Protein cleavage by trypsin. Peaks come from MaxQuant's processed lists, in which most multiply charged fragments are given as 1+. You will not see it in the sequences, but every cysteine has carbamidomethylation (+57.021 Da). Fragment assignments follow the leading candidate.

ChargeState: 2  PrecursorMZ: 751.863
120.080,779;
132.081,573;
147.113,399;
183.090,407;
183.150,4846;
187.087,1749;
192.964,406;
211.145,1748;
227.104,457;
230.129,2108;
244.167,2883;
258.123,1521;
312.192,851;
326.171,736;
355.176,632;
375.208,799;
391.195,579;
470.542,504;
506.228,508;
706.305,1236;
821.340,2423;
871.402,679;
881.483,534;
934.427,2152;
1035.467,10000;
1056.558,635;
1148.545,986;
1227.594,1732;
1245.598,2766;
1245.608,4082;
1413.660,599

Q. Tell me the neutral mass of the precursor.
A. Result 1501.711 Da; calc: (m/z − 1.00728) × 2.

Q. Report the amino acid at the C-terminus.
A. Lysine, symbol K.

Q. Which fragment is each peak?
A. [(147.11, "y1 +K"), (244.17, "y2 +P"), (375.21, "y3 +M"), (706.31, "y6 +TDD"), (821.34, "y7 +D"), (934.43, "y8 +L"), (1035.47, "y9 +T"), (1148.55, "y10 +L"), (1245.60, "y11 +P"), (258.12, "b2 +AW"), (355.18, "b3 +P"), (1227.59, "y11-H2O"), (1413.66, "y12-H2O"), (230.13, "a2"), (183.15, "internal PL-CO"), (211.15, "internal PL"), (312.19, "internal PLT")]

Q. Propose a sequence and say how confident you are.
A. AWPLTLDTDDMPK
Confidence in the match: almost certain
Also possible: -

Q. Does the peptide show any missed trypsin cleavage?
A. No missed cleavages.